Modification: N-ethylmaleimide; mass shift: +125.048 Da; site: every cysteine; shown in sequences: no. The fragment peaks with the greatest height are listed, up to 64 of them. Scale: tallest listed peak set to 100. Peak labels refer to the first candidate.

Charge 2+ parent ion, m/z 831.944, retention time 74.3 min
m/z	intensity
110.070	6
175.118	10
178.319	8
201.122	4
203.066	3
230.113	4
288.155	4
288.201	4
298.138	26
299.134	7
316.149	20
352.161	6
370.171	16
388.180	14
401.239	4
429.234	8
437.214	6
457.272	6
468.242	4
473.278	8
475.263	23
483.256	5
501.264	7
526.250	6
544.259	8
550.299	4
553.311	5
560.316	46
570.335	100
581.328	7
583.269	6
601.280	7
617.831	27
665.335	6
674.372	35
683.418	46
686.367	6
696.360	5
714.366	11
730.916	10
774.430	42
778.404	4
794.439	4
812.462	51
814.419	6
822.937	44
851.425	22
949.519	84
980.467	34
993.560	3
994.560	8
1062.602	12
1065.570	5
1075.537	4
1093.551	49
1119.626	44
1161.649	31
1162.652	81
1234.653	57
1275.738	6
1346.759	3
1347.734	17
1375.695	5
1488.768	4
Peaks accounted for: immonium H at 110.070, y1 at 175.118, int. SI at 201.122, b2 at 203.066, a3 at 288.155, y2 at 288.201, b3-H2O at 298.138, b3 at 316.149, a4 at 401.239, b4 at 429.234, int. GLHE at 437.214, y4 at 473.278, y8^2+ at 475.263, b5-H2O at 526.250, b5 at 544.259, y5-NH3 at 553.311, y10^2+ at 560.316, y5 at 570.335, b6-H2O at 583.269, b6 at 601.280, y11^2+ at 617.831, y12^2+ at 674.372, y6 at 683.418, a7 at 686.367, b7-H2O at 696.360, b7 at 714.366, y13^2+ at 730.916, y14^2+ at 774.430, y7 at 812.462, precursor-H2O^2+ at 822.937, b8 at 851.425, y8 at 949.519, b9 at 980.467, y9 at 1062.602, b10-H2O at 1075.537, b10 at 1093.551, y10 at 1119.626, y11 at 1234.653, y12 at 1347.734, b13 at 1375.695, b14 at 1488.768
Ranked matches:
  N[Deamidated]SIIDGLHELPGQIR | 0.99
PTMs: deamidation on N1 | Monoisotopic mass: 1661.8737 Da | Matched intensity: 79% | Order not fixed by the main ion series: G12-Q13

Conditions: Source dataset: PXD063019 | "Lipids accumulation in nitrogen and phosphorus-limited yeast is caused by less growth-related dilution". Organisms in this study: Yarrowia lipolytica and Rhodotorula toruloides. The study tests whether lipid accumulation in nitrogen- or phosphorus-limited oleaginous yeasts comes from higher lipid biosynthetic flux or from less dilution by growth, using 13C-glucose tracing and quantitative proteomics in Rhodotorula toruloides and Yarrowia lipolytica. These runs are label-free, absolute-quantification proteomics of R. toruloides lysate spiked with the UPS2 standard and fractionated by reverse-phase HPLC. Recorded for this sample: strain: IFO0880; material: cells; method: label-free data-dependent acquisition, Orbitrap Fusion Lumos. The peptides result from digestion with trypsin. Fragmentation used: HCD.